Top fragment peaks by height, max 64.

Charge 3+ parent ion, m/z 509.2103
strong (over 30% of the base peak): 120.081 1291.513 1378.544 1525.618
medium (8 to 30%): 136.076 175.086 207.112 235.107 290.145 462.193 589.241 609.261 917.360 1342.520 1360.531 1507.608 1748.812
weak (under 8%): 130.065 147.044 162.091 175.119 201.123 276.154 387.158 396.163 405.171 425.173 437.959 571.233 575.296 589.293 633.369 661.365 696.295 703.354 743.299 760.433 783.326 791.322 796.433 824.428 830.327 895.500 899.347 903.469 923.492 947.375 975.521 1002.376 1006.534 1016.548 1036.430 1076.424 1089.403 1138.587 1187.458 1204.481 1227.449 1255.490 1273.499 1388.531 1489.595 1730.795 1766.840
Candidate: FSSQEAASSFGDDR with a sodium ion in place of a proton (+21.982 Da) (unlocalised)
Chance of being right: 90%
Organism: Mus musculus
Measured neutral mass: 1524.609 Da
Peak labels:
120.081 imm. F
175.119 y1
207.112 a2
235.107 b2
290.145 y2
387.158 y3-H2O
405.171 y3
462.193 y4
609.261 y5
696.295 y6
743.299 b7
783.326 y7
830.327 b8
899.347 b9-H2O
917.360 b9
1076.424 y10
1187.458 y11-NH3
1204.481 y11
1273.499 y12-H2O
1291.513 y12
1360.531 y13-H2O
1378.544 y13
1525.618 p

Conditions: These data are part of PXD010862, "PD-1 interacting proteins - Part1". Sample: Mus musculus. The proteins underwent trypsin digestion. Instrument: Orbitrap Fusion Lumos. The software merged each recognised isotope cluster into one peak at charge 1.